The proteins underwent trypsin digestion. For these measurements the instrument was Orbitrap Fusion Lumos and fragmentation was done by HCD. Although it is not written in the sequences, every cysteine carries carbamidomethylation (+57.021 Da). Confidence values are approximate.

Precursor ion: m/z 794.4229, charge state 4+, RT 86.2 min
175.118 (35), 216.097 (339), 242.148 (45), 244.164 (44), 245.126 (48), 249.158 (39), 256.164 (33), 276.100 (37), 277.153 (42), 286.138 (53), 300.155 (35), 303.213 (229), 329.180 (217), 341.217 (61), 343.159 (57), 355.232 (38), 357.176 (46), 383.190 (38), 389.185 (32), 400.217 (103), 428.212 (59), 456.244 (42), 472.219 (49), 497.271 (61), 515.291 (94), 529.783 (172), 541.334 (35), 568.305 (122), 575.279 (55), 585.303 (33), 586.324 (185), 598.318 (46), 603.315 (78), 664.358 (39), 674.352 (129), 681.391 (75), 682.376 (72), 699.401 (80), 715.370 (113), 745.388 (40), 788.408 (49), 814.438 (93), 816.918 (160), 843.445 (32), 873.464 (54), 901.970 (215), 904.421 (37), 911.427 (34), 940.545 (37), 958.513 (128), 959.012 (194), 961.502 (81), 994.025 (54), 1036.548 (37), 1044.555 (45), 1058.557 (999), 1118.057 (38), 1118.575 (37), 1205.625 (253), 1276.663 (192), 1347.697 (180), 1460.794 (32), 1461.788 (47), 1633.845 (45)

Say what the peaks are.
175.118 -> y1 +R; 303.213 -> y2 +K; 515.291 -> y4 +PD; 715.370 -> y6 +EA; 814.438 -> y7 +V; 961.502 -> y8 +F; 1058.557 -> y9 +P; 529.783 -> y9^2+; 1205.625 -> y10 +F; 603.315 -> y10^2+; 1276.663 -> y11 +A; 1347.697 -> y12 +A; 674.352 -> y12^2+; 1460.794 -> y13 +I; 788.408 -> y14^2+ +D; 816.918 -> y15^2+ +G; 873.464 -> y16^2+ +L; 901.970 -> y17^2+ +G; 958.513 -> y18^2+ +L; 994.025 -> y19^2+ +A; 1044.555 -> y20^2+ +T; 216.097 -> b2 +TN; 329.180 -> b3 +L; 400.217 -> b4 +A; 699.401 -> b7 +SVI; 940.545 -> b9 +LQ; 383.190 -> b4-17; 568.305 -> b6-18; 681.391 -> b7-18; 682.376 -> b7-17; 242.148 -> int LQ; 245.126 -> int FP; 256.164 -> int IAA; 276.100 -> int QM[+15.9949]; 286.138 -> int LGD; 300.155 -> int DIA; 341.217 -> int LGLG; 343.159 -> int GLGD; 355.232 -> int ILQ; 357.176 -> int GDIA; 389.185 -> int LQM[+15.9949]; 959.012 -> y18^2+ 13C; 1461.788 -> y13 13C

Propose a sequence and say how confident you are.
* TNLASVILQM[+15.9949]TALGLGDIAAFPFVEAPDKR (99%)

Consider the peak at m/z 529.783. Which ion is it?
The ion at m/z 529.783 is y9^2+, corresponding to the last 9 residues (PFVEAPDKR), charge 2+.

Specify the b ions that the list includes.
b2, b3, b4, b7 and b9.